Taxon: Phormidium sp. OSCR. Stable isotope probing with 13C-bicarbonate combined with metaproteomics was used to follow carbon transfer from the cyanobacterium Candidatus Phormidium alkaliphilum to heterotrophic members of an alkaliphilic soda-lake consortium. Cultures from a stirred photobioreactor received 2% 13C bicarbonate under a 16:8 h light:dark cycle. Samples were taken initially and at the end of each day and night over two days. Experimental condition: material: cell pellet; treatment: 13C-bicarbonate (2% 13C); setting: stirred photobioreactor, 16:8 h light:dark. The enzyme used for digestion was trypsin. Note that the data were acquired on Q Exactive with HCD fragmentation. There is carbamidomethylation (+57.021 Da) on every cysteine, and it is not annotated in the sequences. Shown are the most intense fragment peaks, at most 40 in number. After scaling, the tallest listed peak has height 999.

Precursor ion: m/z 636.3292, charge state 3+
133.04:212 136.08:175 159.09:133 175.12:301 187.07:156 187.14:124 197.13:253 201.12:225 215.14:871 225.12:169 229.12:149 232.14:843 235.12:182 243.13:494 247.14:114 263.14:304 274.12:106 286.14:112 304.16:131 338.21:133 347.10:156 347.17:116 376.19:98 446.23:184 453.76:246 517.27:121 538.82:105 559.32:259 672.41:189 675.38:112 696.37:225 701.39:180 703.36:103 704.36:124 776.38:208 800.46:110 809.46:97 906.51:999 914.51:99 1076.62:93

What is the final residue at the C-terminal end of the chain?
Residue: arginine (R).

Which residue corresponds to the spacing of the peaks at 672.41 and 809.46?
Taking the difference yields 137.05, in agreement with histidine (H), residue mass 137.06.

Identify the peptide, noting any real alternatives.
ELLCGEEGLPHLIVDGR 99%

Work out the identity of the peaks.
{"133.04": "imm. C(cam)", "175.12": "y1", "187.07": "int(GE)", "215.14": "a2", "225.12": "b2-18", "232.14": "y2", "235.12": "int(PH)", "243.13": "b2", "274.12": "int(LC)", "338.21": "b3-18", "347.10": "int(CGE)", "347.17": "y3", "446.23": "y4", "453.76": "y8^2", "538.82": "y10^2", "559.32": "y5", "672.41": "y6", "696.37": "y13^2", "776.38": "y14^2", "809.46": "y7", "906.51": "y8", "1076.62": "y10"}

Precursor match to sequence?
That is an error of +2.1 ppm, since the calculated m/z is 636.3279.

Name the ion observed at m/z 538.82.
The ion observed at m/z 538.82 is y10^2. It represents the last 10 residues (GLPHLIVDGR), charge 2+.